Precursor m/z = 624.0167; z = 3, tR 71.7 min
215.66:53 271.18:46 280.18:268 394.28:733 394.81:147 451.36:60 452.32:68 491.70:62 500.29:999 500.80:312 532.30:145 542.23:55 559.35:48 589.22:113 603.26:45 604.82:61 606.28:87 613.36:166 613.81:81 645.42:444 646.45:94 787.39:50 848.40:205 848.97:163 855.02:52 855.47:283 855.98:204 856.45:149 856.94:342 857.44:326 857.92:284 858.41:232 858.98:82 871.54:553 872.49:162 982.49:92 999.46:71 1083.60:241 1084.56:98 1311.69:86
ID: (tmtpro)-GLGLPEPDLDEVRR
P(correct): 0.99
Monoisotopic mass: 1869.0281 Da; Precursor mass error: +0.1 ppm; Matched intensity: 58%; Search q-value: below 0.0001; Organism: Streptomyces formicae; Order taken from the database: G1-G3, P5-E6, P7-D8, L9-D10, V12-R13
Annotation:
215.66 53 y3^2+
271.18 46 unassigned
280.18 268 y4^2+
394.28 733 y6^2+
394.81 147 unassigned
451.36 60 unassigned
452.32 68 unassigned
491.70 62 unassigned
500.29 999 y8^2+
500.80 312 unassigned
532.30 145 b3
542.23 55 unassigned
559.35 48 y4
589.22 113 unassigned
603.26 45 unassigned
604.82 61 unassigned
606.28 87 unassigned
613.36 166 y10^2+
613.81 81 unassigned
645.42 444 b4
646.45 94 b4 13C
787.39 50 y6
848.40 205 b13^2+
848.97 163 unassigned
855.02 52 unassigned
855.47 283 unassigned
855.98 204 unassigned
856.45 149 unassigned
856.94 342 unassigned
857.44 326 unassigned
857.92 284 unassigned
858.41 232 unassigned
858.98 82 unassigned
871.54 553 b6
872.49 162 b6 13C
982.49 92 y8-NH3
999.46 71 y8
1083.60 241 b8
1084.56 98 b8 13C
1311.69 86 b10

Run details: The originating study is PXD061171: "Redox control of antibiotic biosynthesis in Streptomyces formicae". Taxon: Streptomyces formicae. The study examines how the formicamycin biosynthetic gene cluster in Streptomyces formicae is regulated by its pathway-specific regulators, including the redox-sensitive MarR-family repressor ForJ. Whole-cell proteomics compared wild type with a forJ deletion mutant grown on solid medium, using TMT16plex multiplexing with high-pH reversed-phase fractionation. Proteins were digested with trypsin. Peptides were fragmented with CID and the spectra were recorded on Orbitrap Eclipse. Fragment masses are of low resolution, good to about 0.5 m/z.